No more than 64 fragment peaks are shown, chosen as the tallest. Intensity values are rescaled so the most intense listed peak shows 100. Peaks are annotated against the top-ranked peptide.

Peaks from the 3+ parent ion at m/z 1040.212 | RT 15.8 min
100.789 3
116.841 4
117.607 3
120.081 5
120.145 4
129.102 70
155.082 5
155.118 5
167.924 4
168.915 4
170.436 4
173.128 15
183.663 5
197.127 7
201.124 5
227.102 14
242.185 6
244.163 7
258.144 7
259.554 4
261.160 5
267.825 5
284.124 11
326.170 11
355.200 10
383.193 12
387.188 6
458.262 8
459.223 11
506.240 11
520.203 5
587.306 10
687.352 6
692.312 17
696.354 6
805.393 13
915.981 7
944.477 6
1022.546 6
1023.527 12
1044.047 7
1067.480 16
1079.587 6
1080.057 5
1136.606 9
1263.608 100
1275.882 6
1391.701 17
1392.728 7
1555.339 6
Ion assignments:
| m/z | ion |
|---|---|
| 506.24 | y4 |
| 692.31 | y6 |
| 805.39 | y7 |
| 1067.48 | y9 |
| 1263.61 | y11 |
| 1391.70 | y12 |
| 696.35 | y12(2+) |
| 1044.05 | y19(2+) |
| 1079.59 | y20(2+) |
| 201.12 | b2 |
| 458.26 | b4 |
| 587.31 | b5 |
| 129.10 | y1-H2O |
| 258.14 | y2-H2O |
| 387.19 | y3-H2O |
| 687.35 | y12-H2O(2+) |
| 944.48 | b8-NH3 |
| 173.13 | a2 |
| 155.08 | internal-GP |
| 197.13 | internal-PV |
| 227.10 | internal-PE |
| 242.19 | internal-LK |
| 261.16 | internal-FI |
| 284.12 | internal-GPE |
| 326.17 | internal-PEV |
| 355.20 | internal-SIGP |
| 383.19 | internal-GPEV |
| 459.22 | internal-PVFD |
| 520.20 | internal-EENF |
| 120.08 | Imm-F |
Candidates: {"SLKEENFIASIGPEVIKPVFDLGETEEK": "probable, 90%"}
Formula: C141H224N32O47; Intensity explained: 79%; Cleavages seen: 11 of 27; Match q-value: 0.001; Residues whose order the peaks leave open: S1-L2, K3-E4, N6-I8, S10-I16, P18-V19, F20-D21, G23-E24, T25-K28

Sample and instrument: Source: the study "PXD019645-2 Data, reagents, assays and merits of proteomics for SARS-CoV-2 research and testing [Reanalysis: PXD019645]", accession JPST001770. The digestion used trypsin. MS/MS acquired on Orbitrap Fusion Lumos.